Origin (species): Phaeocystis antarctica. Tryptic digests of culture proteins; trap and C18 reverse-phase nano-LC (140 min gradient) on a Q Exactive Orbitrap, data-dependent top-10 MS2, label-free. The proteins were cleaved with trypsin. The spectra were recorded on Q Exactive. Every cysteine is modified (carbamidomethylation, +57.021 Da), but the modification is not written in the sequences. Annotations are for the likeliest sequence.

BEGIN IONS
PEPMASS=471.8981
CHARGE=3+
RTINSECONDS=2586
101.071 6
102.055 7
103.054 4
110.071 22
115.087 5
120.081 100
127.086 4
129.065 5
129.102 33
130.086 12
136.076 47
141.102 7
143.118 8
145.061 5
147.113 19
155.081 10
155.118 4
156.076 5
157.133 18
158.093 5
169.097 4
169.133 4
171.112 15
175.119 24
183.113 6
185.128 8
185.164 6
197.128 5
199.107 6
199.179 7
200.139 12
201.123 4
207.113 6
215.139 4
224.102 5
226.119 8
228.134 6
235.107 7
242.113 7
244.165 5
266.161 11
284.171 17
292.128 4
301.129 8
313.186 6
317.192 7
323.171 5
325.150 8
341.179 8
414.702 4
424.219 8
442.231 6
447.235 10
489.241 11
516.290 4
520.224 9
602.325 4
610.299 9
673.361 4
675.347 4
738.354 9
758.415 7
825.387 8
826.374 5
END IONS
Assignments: 147.11: y1; 284.17: y2; 447.24: y3; 610.30: y4; 738.35: y6; 825.39: y7; 199.11: b2; 442.23: b5; 129.10: y1-H2O; 130.09: y1-NH3; 266.16: y2-H2O; 325.15: b4-H2O; 424.22: b5-H2O; 171.11: a2; 228.13: a3; 101.07: internal GA-CO; 127.09: internal PG-CO; 129.07: internal GA; 145.06: internal GS; 155.08: internal PG; 207.11: internal FS-CO; 224.10: internal PGS-H2O; 235.11: internal FS; 242.11: internal PGS; 292.13: internal FSG; 301.13: internal YH; 341.18: internal PGSV; 110.07: Imm-H; 120.08: Imm-F; 136.08: Imm-Y
Ranking:
* TPGSVFSGAYYHK	99%
Mods: none; Formula: C66H92N16O19; Monoisotopic mass: 1412.6725 Da; Error: +0.0 ppm; Matched intensity: 65%; Cleavages seen: 8 of 12; Neutral mass: 1412.672 Da; Order not shown by the fragments: T1-P2, G3-V5, G8-A9